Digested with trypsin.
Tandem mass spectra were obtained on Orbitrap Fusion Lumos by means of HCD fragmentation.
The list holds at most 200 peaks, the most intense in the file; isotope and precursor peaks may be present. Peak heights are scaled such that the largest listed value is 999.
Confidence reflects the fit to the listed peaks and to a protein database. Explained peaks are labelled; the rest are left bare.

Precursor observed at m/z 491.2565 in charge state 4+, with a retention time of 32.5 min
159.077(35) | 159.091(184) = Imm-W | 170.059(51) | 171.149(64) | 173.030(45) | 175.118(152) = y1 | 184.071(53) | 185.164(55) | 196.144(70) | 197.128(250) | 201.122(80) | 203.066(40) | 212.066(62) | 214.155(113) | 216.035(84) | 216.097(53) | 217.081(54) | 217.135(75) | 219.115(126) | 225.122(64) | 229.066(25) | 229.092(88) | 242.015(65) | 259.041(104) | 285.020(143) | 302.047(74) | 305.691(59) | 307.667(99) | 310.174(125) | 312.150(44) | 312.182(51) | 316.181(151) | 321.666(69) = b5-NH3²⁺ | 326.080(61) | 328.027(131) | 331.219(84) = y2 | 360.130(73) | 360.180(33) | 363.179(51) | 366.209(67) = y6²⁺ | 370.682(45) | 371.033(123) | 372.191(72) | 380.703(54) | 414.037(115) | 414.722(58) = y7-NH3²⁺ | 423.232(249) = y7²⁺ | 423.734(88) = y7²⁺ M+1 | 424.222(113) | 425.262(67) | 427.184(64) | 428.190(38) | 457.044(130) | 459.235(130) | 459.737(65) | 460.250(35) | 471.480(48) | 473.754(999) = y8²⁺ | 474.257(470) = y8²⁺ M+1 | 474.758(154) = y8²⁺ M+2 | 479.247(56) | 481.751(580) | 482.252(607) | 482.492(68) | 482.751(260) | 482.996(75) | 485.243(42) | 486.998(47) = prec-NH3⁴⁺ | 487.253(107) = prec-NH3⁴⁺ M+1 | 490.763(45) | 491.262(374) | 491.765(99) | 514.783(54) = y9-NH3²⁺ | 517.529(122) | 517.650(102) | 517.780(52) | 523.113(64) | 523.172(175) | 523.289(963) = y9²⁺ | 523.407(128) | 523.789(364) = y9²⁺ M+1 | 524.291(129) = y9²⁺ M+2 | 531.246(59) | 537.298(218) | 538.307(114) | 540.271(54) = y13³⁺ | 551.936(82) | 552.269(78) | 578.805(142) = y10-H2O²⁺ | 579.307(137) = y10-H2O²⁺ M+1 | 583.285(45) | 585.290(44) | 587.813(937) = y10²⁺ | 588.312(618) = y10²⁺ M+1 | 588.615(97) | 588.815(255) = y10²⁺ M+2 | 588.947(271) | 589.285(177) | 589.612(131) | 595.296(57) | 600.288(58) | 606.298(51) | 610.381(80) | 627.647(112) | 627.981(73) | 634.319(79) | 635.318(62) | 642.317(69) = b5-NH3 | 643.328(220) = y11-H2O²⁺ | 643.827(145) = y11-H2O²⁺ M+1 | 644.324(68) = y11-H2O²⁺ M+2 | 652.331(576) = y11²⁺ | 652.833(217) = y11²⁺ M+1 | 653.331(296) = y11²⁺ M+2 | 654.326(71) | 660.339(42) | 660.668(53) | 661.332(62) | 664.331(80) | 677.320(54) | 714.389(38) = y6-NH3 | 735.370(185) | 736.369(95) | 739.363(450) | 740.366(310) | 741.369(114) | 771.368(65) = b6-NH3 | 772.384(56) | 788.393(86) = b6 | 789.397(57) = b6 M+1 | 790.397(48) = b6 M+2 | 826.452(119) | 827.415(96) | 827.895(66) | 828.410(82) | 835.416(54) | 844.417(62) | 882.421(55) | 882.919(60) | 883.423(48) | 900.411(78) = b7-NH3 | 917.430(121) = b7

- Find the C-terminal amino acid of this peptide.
  R = arginine.

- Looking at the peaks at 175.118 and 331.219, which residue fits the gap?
  Observed 156.101, residue mass 156.101, matched to arginine (R).

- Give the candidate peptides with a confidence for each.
  KKSEWEEVTNTAVERR
Certainty: 99%

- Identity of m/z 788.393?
  The m/z 788.393 peak is b6, meaning the first 6 residues (KKSEWE), charge 1+.

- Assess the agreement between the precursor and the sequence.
  The calculated m/z equals 491.2564; accordingly, the error equals +0.1 ppm.

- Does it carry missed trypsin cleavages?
  3; cleavage was missed after K1, K2 and R15.

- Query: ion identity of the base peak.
  m/z 473.754 = y8²⁺; the last 8 residues (TNTAVERR), charge 2+.